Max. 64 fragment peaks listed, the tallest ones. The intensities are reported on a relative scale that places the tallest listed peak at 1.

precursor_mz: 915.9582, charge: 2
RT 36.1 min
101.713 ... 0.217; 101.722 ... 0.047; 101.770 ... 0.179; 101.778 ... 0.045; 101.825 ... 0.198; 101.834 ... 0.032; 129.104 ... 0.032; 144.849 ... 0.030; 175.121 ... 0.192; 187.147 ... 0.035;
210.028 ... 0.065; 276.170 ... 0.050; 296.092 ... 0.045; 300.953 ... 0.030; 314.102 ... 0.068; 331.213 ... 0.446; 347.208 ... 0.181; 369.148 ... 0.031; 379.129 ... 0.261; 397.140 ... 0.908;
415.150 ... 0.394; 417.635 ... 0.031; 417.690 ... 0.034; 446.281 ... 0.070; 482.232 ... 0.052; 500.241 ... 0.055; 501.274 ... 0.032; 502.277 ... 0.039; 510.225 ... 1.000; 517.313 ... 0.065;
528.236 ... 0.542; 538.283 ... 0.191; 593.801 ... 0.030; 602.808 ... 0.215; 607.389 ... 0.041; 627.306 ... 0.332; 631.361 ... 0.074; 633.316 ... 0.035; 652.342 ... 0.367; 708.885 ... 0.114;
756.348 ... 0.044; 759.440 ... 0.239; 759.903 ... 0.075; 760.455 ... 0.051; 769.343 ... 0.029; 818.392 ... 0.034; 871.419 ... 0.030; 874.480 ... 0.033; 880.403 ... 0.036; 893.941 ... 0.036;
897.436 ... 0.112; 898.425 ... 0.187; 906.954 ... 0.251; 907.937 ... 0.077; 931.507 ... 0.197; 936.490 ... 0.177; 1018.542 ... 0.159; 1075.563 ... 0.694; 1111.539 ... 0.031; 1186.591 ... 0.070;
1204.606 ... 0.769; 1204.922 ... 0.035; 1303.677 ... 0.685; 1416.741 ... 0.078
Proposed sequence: DN(-17.03)TTIVEGSGDKNAVATR
Probability: 0.70
Other possibilities: none close
Measured neutral mass: 1829.902 Da
Peak labels: 175.12 (y1 +R) | 276.17 (y2 +T) | 347.21 (y3 +A) | 446.28 (y4 +V) | 517.31 (y5 +A) | 631.36 (y6 +N) | 874.48 (y8 +DK) | 931.51 (y9 +G) | 1018.54 (y10 +S) | 1075.56 (y11 +G) | 538.28 (y11²⁺) | 1204.61 (y12 +E) | 602.81 (y12²⁺) | 1303.68 (y13 +V) | 652.34 (y13²⁺) | 708.89 (y14²⁺ +I) | 314.10 (b3 +DN(-17.03)T) | 415.15 (b4 +T) | 528.24 (b5 +I) | 627.31 (b6 +V) | 756.35 (b7 +E) | 1186.59 (y12-H2O) | 593.80 (y12-H2O²⁺) | 296.09 (b3-H2O) | 397.14 (b4-H2O) | 510.23 (b5-H2O) | 500.24 (a5) | 906.95 (p-H2O²⁺)

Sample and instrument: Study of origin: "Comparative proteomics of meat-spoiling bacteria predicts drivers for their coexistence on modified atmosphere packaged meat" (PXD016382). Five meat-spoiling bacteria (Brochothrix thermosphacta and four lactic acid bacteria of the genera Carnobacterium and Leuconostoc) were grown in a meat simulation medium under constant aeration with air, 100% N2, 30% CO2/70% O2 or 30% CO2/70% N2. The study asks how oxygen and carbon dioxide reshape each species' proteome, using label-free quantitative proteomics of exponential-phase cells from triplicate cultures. The proteins had been digested by trypsin. Run on Q Exactive HF-X, fragmented with HCD.